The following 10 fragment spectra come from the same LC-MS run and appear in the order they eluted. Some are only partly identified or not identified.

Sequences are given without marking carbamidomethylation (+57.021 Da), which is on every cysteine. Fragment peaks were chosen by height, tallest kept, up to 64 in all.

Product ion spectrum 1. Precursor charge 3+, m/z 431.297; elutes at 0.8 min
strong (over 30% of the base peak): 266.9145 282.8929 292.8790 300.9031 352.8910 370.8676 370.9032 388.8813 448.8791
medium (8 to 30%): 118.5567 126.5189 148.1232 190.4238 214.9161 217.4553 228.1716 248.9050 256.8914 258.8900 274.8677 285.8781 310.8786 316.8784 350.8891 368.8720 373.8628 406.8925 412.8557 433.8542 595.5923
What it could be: none found

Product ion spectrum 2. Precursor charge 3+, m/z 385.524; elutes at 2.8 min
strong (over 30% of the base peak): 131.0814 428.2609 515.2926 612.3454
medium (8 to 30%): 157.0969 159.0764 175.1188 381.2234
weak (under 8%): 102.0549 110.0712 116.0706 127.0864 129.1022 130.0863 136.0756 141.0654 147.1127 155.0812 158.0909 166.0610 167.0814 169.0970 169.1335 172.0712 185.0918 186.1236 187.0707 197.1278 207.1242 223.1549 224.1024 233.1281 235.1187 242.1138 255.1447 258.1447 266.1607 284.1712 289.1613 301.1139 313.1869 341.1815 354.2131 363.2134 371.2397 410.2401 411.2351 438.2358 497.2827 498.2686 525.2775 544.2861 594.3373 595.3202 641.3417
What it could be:
1. ADSVTWNPHK	fair
Assigned peaks:
- y1, 147.1127
- y2, 284.1712
- y3, 381.2234
- b2, 187.0707
- y1-H2O, 129.1022
- y1-NH3, 130.0863
- y2-H2O, 266.1607
- y3-H2O, 363.2134
- a2, 159.0764
- imm. H, 110.0712

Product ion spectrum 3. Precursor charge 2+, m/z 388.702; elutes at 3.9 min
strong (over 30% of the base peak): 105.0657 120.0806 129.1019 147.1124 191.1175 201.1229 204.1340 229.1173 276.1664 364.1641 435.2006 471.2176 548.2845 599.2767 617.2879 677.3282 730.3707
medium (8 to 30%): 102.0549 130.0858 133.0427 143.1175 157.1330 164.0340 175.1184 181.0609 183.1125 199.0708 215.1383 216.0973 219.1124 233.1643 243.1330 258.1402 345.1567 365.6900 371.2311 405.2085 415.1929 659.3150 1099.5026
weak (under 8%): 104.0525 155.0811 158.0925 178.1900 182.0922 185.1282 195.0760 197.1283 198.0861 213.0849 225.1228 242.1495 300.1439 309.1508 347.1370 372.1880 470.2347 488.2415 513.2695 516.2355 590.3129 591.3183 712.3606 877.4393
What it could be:
1. VELACGK	firm
PTMs: only the fixed ones; Calculated monoisotopic mass: 775.3898 Da; Cleavages seen: 6 of 6; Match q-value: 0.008; Residues whose order the peaks leave open: none
Assigned peaks:
- y1, 147.1124
- y2, 204.1340
- y3, 364.1641
- y4, 435.2006
- y5, 548.2845
- y6, 677.3282
- b2, 229.1173
- y1-H2O, 129.1019
- y1-NH3, 130.0858
- y3-NH3, 347.1370
- y6-H2O, 659.3150
- a2, 201.1229
- internal LAC, 345.1567
- imm. E, 102.0549
- imm. C(cam), 133.0427

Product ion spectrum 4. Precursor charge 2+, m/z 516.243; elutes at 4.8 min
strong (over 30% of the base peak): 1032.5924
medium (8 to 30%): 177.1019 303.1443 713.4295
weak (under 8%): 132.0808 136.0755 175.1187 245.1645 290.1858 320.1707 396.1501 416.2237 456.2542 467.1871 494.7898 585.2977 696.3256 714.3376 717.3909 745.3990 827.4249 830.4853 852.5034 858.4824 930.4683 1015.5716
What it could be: no reliable match

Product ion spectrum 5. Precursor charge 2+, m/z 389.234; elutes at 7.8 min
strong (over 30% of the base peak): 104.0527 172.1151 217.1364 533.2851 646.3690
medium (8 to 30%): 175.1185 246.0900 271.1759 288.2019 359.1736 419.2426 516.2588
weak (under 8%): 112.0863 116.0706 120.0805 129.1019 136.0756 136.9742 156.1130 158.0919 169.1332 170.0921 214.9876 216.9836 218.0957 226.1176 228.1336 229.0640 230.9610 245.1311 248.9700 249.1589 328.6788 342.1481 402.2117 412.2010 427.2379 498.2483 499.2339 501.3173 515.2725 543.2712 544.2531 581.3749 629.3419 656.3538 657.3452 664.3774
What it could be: none found

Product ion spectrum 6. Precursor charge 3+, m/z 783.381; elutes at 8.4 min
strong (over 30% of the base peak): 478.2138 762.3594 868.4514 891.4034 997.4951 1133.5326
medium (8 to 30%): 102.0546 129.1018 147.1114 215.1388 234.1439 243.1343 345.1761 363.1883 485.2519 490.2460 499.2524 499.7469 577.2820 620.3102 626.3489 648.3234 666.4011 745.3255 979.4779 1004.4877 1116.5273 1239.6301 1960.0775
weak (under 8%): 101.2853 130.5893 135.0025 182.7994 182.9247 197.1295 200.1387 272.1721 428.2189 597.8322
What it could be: no confident match

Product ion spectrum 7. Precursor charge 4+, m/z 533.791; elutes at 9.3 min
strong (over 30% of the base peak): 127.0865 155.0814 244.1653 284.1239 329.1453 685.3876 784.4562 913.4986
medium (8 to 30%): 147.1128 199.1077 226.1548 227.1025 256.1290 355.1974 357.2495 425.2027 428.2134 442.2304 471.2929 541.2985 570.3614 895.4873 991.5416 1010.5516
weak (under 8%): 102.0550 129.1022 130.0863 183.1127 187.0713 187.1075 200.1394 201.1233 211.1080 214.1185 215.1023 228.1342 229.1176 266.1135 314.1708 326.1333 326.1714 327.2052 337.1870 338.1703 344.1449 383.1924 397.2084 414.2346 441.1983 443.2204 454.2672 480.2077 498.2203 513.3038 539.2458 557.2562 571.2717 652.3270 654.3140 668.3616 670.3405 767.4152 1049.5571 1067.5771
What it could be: no reliable match

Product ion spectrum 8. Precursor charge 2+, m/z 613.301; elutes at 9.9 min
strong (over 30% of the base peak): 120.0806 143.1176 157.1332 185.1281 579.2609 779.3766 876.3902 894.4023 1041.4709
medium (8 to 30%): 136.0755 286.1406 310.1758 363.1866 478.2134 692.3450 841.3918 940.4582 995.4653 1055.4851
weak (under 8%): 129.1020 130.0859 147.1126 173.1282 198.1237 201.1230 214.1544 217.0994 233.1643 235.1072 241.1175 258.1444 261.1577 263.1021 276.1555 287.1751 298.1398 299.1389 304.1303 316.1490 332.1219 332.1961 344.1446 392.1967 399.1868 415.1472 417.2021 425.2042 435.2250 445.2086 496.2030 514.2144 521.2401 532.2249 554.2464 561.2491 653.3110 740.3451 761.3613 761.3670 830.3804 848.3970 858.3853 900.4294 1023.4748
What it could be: no peptide assigned

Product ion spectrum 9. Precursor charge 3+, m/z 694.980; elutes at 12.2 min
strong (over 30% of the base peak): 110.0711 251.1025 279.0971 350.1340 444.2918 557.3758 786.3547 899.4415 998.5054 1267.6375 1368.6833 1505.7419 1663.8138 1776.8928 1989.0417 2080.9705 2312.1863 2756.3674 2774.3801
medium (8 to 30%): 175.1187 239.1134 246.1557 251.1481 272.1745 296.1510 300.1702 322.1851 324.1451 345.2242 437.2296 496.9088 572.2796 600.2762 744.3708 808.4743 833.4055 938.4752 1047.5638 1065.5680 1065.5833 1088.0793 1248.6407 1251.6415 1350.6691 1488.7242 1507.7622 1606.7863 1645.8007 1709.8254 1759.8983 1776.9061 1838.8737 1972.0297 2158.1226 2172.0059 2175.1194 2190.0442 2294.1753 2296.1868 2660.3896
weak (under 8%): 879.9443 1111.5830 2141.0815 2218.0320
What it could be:
1. DSEELEYFNHISIEDSR	tentative
Assigned peaks:
- y1, 175.1187
- y8-H2O, 938.4752
- imm. H, 110.0711

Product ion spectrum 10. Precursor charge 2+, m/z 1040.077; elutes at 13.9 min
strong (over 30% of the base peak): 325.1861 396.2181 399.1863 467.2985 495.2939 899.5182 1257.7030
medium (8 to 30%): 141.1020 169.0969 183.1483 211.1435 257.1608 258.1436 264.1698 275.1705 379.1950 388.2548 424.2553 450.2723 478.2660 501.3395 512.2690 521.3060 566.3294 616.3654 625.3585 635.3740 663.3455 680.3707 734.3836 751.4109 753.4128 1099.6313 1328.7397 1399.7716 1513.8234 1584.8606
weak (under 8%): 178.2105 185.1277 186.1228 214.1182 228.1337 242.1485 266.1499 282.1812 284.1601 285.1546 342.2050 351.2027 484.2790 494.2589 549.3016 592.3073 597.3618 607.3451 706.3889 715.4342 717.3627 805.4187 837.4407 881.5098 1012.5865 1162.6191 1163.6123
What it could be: unknown

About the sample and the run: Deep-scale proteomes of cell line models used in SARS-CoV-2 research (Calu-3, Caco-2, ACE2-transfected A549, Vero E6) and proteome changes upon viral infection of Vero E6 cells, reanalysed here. Proteolysis was carried out with trypsin. Instrument = Orbitrap Fusion Lumos.